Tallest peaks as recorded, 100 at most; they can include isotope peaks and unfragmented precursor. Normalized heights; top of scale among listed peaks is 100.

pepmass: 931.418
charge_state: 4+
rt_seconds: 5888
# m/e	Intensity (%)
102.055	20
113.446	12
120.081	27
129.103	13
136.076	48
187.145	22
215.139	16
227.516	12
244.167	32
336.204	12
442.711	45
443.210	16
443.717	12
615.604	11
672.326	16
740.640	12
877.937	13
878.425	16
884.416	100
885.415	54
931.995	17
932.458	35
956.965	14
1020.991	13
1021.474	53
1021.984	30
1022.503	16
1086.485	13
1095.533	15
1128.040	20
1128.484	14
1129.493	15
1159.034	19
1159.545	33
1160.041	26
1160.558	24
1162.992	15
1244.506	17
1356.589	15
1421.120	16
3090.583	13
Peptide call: unknown
Observed mass: 3721.643 Da

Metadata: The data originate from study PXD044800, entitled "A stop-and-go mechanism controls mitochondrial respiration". Sample: Saccharomyces cerevisiae. Sample conditions: material: mitochondria. Protease for the digest: trypsin. Measurements were performed with Orbitrap Exploris 480 as the instrument.